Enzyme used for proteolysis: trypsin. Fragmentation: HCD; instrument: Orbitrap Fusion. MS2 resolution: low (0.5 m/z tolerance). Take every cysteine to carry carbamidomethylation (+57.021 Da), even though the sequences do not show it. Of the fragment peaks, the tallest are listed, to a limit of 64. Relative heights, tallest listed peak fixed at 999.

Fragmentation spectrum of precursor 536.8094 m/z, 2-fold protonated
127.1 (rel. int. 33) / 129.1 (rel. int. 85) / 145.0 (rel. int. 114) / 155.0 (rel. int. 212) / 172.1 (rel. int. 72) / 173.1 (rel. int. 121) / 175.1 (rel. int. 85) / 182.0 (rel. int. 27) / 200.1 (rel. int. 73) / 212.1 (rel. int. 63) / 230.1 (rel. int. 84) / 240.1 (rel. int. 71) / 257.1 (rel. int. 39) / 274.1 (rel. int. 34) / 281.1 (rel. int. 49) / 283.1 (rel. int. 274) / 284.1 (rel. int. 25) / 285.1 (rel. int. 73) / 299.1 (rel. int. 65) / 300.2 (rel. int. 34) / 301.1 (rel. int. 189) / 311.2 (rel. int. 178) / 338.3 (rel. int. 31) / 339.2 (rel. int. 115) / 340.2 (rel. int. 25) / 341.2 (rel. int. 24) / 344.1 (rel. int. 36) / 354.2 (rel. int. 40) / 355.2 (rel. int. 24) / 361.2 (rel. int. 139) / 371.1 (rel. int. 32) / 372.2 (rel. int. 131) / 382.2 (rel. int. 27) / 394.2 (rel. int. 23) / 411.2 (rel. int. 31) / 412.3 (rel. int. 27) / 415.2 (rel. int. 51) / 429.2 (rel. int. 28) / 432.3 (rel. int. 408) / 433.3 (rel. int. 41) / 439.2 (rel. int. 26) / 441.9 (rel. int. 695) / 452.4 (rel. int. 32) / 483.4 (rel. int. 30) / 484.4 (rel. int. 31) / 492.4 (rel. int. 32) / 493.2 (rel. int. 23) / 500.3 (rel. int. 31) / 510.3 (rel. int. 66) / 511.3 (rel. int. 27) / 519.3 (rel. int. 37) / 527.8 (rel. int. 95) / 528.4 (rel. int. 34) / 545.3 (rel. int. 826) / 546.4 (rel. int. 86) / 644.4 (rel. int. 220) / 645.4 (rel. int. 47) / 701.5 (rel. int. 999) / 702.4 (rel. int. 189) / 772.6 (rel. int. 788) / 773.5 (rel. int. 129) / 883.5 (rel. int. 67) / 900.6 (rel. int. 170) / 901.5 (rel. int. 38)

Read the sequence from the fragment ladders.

The precursor is at m/z 536.8094, its charge is 2+, and its neutral mass is 1071.604 Da.

The y ladder begins at 19.018 (water plus a proton) and is read from the C-terminus:
y1 175.1: +156.1 = R
y2 274.1: +99.0 = V
y3 361.2: +87.1 = S
y4 432.3: +71.1 = A
y5 545.3: +113.0 = L/I
y6 644.4: +99.1 = V
y7 701.5: +57.1 = G
y8 772.6: +71.1 = A
y9 900.6: +128.0 = K/Q
Step from the last y ion to MH+: 172.0 = possibly A + T, or D + G (order not shown)

b ladder (N-terminus first), start = proton (1.007):
b2 173.1: +172.1 = possibly A + T, or D + G (order not shown)
b3 301.1: +128.0 = K/Q
b4 372.2: +71.1 = A
b5 429.2: +57.0 = G

Combined: <172.1>(K/Q)AGVLASVR. These steps give only the mass of each gap. L is written for L/I.

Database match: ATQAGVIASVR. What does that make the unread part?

Gap 172.1 -> AT (172.085)
Whole peptide: calculated 1071.604 Da, measured 1071.604.

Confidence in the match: 99%
Interpreted peaks:
| m/z | ion |
|---|---|
| 145.0 | a2 |
| 155.0 | b2-H2O |
| 173.1 | b2 |
| 175.1 | y1 |
| 257.1 | y2-NH3 |
| 274.1 | y2 |
| 283.1 | b3-H2O |
| 301.1 | b3 |
| 354.2 | b4-H2O |
| 361.2 | y3 |
| 372.2 | b4 |
| 411.2 | b5-H2O |
| 415.2 | y4-NH3 |
| 429.2 | b5 |
| 432.3 | y4 |
| 433.3 | y4 isotope |
| 441.9 | y9-H2O 2+ |
| 500.3 | a6 |
| 510.3 | b6-H2O |
| 527.8 | p-H2O 2+ |
| 545.3 | y5 |
| 546.4 | y5 isotope |
| 644.4 | y6 |
| 645.4 | y6 isotope |
| 701.5 | y7 |
| 702.4 | y7 isotope |
| 772.6 | y8 |
| 773.5 | y8 isotope |
| 883.5 | y9-NH3 |
| 900.6 | y9 |
| 901.5 | y9 isotope |